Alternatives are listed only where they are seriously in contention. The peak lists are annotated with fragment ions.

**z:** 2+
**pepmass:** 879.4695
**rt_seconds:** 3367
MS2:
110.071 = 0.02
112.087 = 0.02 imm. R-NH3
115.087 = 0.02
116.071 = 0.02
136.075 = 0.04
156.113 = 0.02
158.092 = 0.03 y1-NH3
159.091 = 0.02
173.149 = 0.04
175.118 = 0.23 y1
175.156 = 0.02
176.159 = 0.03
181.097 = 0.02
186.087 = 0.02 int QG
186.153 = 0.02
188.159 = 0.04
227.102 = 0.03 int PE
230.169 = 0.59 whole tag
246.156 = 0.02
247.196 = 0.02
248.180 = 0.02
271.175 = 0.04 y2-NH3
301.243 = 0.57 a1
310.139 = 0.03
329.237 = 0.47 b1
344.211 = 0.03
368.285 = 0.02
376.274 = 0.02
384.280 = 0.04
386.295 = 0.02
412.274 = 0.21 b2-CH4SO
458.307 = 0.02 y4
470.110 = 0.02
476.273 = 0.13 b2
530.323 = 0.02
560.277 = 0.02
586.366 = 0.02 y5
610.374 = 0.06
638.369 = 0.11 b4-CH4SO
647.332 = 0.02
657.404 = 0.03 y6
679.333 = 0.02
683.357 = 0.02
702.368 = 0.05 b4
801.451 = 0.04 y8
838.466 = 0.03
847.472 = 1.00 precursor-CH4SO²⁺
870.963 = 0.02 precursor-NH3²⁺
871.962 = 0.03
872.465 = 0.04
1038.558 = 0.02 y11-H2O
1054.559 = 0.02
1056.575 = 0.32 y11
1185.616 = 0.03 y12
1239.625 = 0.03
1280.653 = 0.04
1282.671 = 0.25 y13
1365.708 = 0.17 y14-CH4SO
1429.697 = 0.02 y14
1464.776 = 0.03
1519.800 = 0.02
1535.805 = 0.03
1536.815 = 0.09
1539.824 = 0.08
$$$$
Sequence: (tmt)-VM(ox)PEPSAGSAQGLLR (0.99)
Formula: C72[13C]4H129N20[15N]O24S
Monoisotopic mass: 1756.9345 Da
Bond coverage: 9 of 14
Protein: Transcriptional repressor p66 alpha (Gatad2a, Q8CHY6)
Location: 46-60
Species: Mus musculus
Neutral mass: 1756.924 Da
Order not fixed by the main ion series: P5-A7, G8-S9, G12-L14

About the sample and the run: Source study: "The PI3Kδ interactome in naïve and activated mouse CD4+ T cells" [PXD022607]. The sample was taken from Mus musculus. Sample conditions: material: CD4+ T cell blasts; extract: streptavidin affinity purification; mixed: p110δ-AviTag vs control pull-down, unstimulated vs TCR-stimulated. The proteins had been digested by trypsin. Spectra were recorded on Q Exactive Plus using HCD fragmentation.